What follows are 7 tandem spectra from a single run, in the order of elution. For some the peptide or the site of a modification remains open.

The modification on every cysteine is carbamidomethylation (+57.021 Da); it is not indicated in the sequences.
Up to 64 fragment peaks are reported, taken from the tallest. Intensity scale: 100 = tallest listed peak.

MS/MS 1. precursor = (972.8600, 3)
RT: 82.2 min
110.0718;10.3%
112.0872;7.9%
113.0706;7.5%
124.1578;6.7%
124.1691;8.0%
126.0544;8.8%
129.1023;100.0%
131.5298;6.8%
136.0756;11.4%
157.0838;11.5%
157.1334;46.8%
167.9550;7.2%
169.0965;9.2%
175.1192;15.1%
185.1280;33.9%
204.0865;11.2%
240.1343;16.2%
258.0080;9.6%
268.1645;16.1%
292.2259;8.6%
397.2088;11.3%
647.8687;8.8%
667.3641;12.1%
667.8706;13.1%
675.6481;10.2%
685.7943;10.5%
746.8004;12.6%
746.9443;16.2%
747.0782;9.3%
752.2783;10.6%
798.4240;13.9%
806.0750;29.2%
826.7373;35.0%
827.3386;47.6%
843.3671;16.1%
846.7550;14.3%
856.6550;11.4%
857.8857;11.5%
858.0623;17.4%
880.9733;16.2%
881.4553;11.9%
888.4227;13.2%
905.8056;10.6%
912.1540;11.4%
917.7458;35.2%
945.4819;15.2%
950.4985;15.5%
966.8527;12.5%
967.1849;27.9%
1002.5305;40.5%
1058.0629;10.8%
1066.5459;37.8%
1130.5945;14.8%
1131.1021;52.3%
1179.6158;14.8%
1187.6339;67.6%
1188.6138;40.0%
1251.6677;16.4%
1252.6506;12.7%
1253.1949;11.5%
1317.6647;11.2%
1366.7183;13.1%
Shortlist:
1) ALTEKNKELEIAQDRNIAIQSQFTR, probability 90%
Marked peaks:
112.0872 → imm. R-NH3
157.1334 → a2
175.1192 → y1
185.1280 → b2
268.1645 → b3-H2O
397.2088 → b4-H2O
667.3641 → y11(2+)
667.8706 → y11(2+) M+1
880.9733 → y15(2+)
945.4819 → y16(2+)
950.4985 → y8
966.8527 → parent-H2O(3+)
967.1849 → parent-NH3(3+)
1058.0629 → y18-NH3(2+)
1066.5459 → y18(2+)
1130.5945 → y19(2+)
1131.1021 → b20-H2O(2+)
1187.6339 → y20(2+)
1251.6677 → y21(2+)
1252.6506 → b11-NH3
1366.7183 → y23(2+)

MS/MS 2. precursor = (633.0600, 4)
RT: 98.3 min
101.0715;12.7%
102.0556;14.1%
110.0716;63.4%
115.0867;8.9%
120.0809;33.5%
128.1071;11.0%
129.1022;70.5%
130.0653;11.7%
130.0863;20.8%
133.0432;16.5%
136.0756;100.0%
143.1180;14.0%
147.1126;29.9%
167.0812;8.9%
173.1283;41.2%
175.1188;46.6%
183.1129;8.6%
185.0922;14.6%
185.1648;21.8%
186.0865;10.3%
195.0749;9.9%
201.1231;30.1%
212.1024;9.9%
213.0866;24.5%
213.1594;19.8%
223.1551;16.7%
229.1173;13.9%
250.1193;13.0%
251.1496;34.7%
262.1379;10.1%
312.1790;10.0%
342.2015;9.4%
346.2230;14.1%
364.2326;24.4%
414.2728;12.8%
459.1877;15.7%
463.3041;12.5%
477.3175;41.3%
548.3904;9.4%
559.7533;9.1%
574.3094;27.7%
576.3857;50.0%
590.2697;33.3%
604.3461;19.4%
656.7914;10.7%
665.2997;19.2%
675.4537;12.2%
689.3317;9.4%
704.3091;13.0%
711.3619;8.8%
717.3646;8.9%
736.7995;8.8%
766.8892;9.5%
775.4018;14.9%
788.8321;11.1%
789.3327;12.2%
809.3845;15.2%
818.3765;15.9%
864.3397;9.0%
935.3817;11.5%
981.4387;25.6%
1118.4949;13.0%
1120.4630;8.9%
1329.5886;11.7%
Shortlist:
1) HLILVVNYSCPNHYEDYVHR as its M+1 isotope, probability 90%
Marked peaks:
102.0556 → imm. E
110.0716 → imm. H
133.0432 → imm. C(cam)
136.0756 → imm. Y
175.1188 → y1
185.1648 → LV-CO internal
212.1024 → PN internal
213.1594 → LV internal
223.1551 → a2
251.1496 → b2
312.1790 → y2
346.2230 → b3-H2O
364.2326 → b3
477.3175 → b4
548.3904 → a5
559.7533 → y8(2+)
574.3094 → y4
576.3857 → b5
656.7914 → y10-NH3(2+)
665.2997 → y10(2+)
675.4537 → b6
689.3317 → y5
736.7995 → y11-NH3(2+)
788.8321 → y12(2+)
789.3327 → y12(2+) M+1
818.3765 → y6
981.4387 → y7
1118.4949 → y8
1329.5886 → y10

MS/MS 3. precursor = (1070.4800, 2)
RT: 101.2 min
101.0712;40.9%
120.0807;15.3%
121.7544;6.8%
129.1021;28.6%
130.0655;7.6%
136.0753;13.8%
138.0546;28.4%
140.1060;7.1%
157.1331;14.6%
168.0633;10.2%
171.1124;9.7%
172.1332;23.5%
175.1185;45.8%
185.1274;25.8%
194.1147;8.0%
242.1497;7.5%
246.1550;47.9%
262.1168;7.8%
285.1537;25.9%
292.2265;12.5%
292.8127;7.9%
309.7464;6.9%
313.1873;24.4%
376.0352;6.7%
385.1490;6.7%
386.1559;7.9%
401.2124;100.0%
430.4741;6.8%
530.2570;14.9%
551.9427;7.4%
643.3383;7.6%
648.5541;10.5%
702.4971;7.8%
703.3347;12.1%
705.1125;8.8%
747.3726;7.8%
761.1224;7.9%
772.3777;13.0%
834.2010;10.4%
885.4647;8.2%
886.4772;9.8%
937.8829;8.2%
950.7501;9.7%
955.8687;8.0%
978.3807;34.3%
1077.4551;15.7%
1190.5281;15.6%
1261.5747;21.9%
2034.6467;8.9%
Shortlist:
1) ALQYACGN[Deamidated]ALVCDNVEDAR, probability 55%
2) ALQYACGNALVCDNVEDAR as its M+1 isotope, probability 40%
A deamidated peptide is hard to tell from a heavier isotope of the unmodified one.
Marked peaks for the first candidate:
101.0712 → imm. Q
136.0753 → imm. Y
157.1331 → a2
175.1185 → y1
185.1274 → b2
246.1550 → y2
313.1873 → b3
530.2570 → b5-NH3
703.3347 → y6
978.3807 → y8
1077.4551 → y9
1190.5281 → y10
1261.5747 → y11

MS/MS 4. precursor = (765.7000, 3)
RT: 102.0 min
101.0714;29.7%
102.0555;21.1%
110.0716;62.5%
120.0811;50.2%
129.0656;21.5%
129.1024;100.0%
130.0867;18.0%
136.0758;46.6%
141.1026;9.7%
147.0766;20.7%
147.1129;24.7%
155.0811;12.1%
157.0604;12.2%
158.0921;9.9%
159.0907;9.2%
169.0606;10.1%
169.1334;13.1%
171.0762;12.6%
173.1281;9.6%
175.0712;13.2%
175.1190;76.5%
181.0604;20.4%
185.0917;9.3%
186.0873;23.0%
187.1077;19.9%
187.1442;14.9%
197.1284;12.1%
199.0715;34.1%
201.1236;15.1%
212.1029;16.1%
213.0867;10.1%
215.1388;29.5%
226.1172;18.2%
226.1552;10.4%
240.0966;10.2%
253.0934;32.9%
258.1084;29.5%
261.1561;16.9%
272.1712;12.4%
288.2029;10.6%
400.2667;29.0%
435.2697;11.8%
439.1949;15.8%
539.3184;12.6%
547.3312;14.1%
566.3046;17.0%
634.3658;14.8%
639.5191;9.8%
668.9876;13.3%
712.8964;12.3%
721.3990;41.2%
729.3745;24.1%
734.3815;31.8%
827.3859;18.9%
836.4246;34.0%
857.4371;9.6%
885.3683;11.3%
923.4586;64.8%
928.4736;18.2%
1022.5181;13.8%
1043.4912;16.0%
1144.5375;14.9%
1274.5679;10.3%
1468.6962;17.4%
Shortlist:
1) SSTISVHDPFSDVSDSSFPKR, probability 99%
Marked peaks:
110.0716 → imm. H
120.0811 → imm. F
147.0766 → a2
157.0604 → b2-H2O
158.0921 → y1-NH3
175.0712 → b2
175.1190 → y1
258.1084 → b3-H2O
400.2667 → y3
439.1949 → SVHD internal
547.3312 → y4
634.3658 → y5
721.3990 → y6
827.3859 → b8
836.4246 → y7
923.4586 → y8
1022.5181 → y9
1468.6962 → y13

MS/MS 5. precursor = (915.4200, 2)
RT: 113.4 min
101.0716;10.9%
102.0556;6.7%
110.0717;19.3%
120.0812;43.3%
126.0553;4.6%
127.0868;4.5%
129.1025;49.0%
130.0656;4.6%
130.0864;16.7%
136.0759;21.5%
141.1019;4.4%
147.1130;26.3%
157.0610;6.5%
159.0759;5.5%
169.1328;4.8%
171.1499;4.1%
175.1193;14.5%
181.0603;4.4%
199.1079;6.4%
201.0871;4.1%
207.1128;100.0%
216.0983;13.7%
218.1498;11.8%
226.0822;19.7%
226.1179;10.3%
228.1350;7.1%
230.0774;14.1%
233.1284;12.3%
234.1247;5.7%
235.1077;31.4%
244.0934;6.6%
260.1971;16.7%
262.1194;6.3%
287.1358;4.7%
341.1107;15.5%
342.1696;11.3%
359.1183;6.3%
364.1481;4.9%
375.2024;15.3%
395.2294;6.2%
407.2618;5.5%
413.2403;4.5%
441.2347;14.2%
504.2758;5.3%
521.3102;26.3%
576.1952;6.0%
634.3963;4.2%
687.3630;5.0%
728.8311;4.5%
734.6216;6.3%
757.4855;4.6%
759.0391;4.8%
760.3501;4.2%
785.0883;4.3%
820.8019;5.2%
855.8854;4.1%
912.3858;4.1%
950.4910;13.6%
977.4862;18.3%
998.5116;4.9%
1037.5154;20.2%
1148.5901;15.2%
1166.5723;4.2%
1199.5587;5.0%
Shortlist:
1) SFENDAQSSDNINFLK as its M+1 isotope, probability 70%
2) SFENDAQ[Deamidated]SSDNINFLK, probability 15%
A deamidated peptide is hard to tell from a heavier isotope of the unmodified one.
Marked peaks for the first candidate:
101.0716 → imm. Q
102.0556 → imm. E
120.0812 → imm. F
129.1025 → y1-H2O
130.0864 → y1-NH3
147.1130 → y1
207.1128 → a2
216.0983 → QS internal
226.0822 → EN-H2O internal
228.1350 → NI internal
230.0774 → ND internal
234.1247 → NF-CO internal
235.1077 → b2
244.0934 → EN internal
260.1971 → y2
262.1194 → NF internal
287.1358 → AQS internal
341.1107 → END-H2O internal
359.1183 → END internal
364.1481 → b3
375.2024 → INF internal
407.2618 → y3
504.2758 → y4-NH3
521.3102 → y4
576.1952 → b5-NH3
634.3963 → y5
950.4910 → y8
1037.5154 → y9

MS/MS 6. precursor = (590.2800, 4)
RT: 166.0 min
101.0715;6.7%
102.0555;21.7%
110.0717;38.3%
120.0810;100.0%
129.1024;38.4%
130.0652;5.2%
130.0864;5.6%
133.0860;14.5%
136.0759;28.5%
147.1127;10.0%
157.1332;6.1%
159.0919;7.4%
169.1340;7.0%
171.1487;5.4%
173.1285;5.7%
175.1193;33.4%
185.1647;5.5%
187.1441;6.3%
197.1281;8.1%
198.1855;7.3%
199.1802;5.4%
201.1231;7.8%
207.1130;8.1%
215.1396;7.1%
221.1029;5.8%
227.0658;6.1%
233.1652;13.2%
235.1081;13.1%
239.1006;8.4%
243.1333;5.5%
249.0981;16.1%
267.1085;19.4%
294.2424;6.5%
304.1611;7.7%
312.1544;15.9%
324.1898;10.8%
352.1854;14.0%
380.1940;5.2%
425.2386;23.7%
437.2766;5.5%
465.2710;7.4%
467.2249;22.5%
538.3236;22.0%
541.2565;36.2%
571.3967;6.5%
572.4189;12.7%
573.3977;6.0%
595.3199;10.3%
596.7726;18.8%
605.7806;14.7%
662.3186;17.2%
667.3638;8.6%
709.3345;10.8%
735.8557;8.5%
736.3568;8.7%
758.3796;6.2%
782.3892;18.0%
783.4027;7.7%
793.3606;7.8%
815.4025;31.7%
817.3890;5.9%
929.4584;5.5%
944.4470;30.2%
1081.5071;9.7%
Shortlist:
1) [Acetyl]-M[Oxidation]LDLLEDFLEHEGYKYER, probability 99%
Marked peaks:
102.0555 → imm. E
110.0717 → imm. H
120.0810 → imm. F
136.0759 → imm. Y
175.1193 → y1
215.1396 → LE-CO internal
243.1333 → LE internal
249.0981 → EH-H2O internal
267.1085 → EH internal
304.1611 → y2
380.1940 → LEH internal
467.2249 → y3
541.2565 → y8(2+)
595.3199 → y4
596.7726 → y9-H2O(2+)
605.7806 → y9(2+)
662.3186 → y10(2+)
735.8557 → y11(2+)
736.3568 → y11(2+) M+1
758.3796 → y5
793.3606 → y12(2+)
815.4025 → y6
944.4470 → y7
1081.5071 → y8

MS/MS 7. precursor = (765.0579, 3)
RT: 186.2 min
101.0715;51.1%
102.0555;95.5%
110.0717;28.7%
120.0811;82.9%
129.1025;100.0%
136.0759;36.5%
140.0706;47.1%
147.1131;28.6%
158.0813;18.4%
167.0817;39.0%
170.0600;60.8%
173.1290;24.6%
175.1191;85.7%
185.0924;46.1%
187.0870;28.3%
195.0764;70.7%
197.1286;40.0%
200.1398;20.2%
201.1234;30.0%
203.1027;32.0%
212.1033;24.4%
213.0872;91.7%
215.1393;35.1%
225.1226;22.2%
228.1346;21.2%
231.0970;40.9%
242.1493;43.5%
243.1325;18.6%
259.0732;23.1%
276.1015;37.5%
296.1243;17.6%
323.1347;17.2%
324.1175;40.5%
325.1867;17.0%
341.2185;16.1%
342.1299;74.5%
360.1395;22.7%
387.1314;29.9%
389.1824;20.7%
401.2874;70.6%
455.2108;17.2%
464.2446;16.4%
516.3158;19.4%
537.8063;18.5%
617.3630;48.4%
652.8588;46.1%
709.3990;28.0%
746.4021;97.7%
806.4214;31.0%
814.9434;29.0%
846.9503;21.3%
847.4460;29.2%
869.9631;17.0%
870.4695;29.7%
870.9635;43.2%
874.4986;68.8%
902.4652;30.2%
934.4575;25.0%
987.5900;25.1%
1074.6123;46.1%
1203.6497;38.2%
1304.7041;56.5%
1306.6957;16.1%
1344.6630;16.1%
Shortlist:
1) ETELQM[Oxidation]QLTESLKETDLLR, probability 99%
Marked peaks:
101.0715 → imm. Q
102.0555 → a1
173.1290 → SL-CO internal
175.1191 → y1
197.1286 → LT-H2O internal
201.1234 → SL internal
203.1027 → a2
213.0872 → b2-H2O
215.1393 → LT internal
225.1226 → EL-H2O internal
231.0970 → b2
242.1493 → LQ internal
243.1325 → EL internal
276.1015 → QM[Oxidation] internal
342.1299 → b3-H2O
360.1395 → b3
389.1824 → LQM[Oxidation] internal
401.2874 → y3
455.2108 → b4-H2O
516.3158 → y4
537.8063 → y9(2+)
617.3630 → y5
652.8588 → y11(2+)
709.3990 → y12(2+)
746.4021 → y6
814.9434 → y14-CH4SO(2+)
846.9503 → y14(2+)
847.4460 → y14(2+) M+1
874.4986 → y7
902.4652 → y15-NH3(2+)
987.5900 → y8
1074.6123 → y9
1203.6497 → y10
1304.7041 → y11

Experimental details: The analysed material came from Homo sapiens. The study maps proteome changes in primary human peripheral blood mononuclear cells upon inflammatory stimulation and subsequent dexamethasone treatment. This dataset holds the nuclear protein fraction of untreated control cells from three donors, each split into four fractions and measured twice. The sample: material: peripheral blood mononuclear cells; treatment: untreated control; extract: nuclear proteins; method: Q Exactive LC-MS/MS. Peptides were generated by digestion with trypsin. Peptide fragmentation: HCD.